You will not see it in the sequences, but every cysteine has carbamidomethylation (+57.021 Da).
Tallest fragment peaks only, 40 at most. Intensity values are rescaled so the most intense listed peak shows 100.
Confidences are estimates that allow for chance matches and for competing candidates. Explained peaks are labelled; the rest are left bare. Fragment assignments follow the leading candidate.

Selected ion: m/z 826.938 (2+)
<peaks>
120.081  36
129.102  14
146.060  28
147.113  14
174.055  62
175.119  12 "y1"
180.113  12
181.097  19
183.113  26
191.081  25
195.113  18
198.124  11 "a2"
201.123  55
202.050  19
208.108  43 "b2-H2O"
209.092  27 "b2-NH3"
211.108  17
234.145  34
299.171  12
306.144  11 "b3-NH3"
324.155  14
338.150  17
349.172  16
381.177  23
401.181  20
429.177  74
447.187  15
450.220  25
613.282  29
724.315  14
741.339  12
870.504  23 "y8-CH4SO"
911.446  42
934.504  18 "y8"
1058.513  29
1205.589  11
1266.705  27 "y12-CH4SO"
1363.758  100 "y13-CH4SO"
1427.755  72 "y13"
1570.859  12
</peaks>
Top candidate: QPPPEGLGSLIEM(ox)LR
Chance of being right: 60%
Not ruled out: none in contention

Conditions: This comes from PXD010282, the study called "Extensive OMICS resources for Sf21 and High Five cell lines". Species in the dataset: Spodoptera frugiperda and Trichoplusia ni. Sample conditions: strain: Sf21; material: cells; extract: tryptic peptides, high pH reversed-phase prefractionated; method: MaxQuant Andromeda peak list, HCD FTMS. Digested with trypsin. Fragment m/z values are singly charged equivalents where a charge could be assigned, and as recorded otherwise.